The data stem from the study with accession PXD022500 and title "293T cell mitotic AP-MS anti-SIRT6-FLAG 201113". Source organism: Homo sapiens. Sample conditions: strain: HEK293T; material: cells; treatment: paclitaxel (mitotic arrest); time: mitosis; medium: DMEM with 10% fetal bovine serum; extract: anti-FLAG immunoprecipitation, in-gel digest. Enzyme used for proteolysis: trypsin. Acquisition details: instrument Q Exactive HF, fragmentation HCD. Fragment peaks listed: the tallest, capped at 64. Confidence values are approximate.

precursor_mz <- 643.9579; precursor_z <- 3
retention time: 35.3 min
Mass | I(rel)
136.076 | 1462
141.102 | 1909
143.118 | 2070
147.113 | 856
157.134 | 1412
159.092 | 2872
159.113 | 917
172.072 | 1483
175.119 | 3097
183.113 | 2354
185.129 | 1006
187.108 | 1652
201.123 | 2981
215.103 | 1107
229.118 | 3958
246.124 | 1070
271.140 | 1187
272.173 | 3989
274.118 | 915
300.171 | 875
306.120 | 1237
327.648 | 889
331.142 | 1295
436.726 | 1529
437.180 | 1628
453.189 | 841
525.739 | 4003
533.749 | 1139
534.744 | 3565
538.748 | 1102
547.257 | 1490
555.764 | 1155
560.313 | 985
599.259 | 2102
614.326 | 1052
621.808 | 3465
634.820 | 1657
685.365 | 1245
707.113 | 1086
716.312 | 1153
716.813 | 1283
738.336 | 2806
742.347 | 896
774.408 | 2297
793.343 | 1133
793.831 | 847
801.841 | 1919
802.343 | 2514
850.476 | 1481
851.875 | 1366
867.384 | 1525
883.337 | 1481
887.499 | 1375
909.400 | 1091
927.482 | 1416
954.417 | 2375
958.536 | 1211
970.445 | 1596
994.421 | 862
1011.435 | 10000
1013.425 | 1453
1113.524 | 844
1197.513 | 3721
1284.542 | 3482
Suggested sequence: LDVGNFSWGSEC[Propionamide]C[Carbamidomethyl]TRK [70%]; or something else [30%]
Fragment annotation:
1011.435  y8
229.118  b2
1197.513  y9
1284.542  y10
201.123  a2
159.092  immonium W
738.336  y5
802.343  y13^2 13C
954.417  y7
599.259  y9^2
801.841  y13^2
867.384  y6
547.257  y4-17
331.142  SWG internal
716.813  y11^2 13C
271.140  VGN internal
716.312  y11^2
994.421  y8-17
147.113  y1